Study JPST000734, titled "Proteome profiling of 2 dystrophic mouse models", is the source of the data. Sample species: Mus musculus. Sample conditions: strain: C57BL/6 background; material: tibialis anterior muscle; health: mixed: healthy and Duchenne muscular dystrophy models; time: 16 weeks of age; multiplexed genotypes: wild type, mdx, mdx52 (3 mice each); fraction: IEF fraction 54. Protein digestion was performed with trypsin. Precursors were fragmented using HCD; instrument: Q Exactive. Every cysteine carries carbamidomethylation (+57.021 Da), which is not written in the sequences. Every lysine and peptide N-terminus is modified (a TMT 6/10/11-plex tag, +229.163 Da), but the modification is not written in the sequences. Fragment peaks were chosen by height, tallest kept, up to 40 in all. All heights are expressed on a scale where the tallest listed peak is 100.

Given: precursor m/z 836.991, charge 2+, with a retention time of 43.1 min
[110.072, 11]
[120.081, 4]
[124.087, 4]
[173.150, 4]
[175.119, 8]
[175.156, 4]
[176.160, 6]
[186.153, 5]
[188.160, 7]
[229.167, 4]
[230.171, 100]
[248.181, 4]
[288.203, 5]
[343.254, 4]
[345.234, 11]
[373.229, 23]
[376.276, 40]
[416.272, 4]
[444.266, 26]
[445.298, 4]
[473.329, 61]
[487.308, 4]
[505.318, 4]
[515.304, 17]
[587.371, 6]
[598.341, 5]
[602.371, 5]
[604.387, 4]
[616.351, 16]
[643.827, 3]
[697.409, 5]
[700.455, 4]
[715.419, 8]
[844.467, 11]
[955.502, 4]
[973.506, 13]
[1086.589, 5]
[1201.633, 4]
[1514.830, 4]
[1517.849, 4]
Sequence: E(me)AATVEELNPK, 0.90
Modifications: methylation on E1
Monoisotopic mass: 1671.9449 Da
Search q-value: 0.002
Organism: Mus musculus
Precursor neutral mass: 1671.967 Da
Fragment ions:
[110.072, 11] unknown
[120.081, 4] unknown
[124.087, 4] unknown
[173.150, 4] unknown
[175.119, 8] unknown
[175.156, 4] unknown
[176.160, 6] unknown
[186.153, 5] unknown
[188.160, 7] unknown
[229.167, 4] unknown
[230.171, 100] intact tag
[248.181, 4] unknown
[288.203, 5] unknown
[343.254, 4] unknown
[345.234, 11] a1
[373.229, 23] b1
[376.276, 40] y1
[416.272, 4] a2
[444.266, 26] b2
[445.298, 4] unknown
[473.329, 61] y2
[487.308, 4] a3
[505.318, 4] unknown
[515.304, 17] b3
[587.371, 6] y3
[598.341, 5] b4-H2O
[602.371, 5] unknown
[604.387, 4] unknown
[616.351, 16] b4
[643.827, 3] unknown
[697.409, 5] b5-H2O
[700.455, 4] y4
[715.419, 8] b5
[844.467, 11] b6
[955.502, 4] b7-H2O
[973.506, 13] b7
[1086.589, 5] b8
[1201.633, 4] unknown
[1514.830, 4] unknown
[1517.849, 4] unknown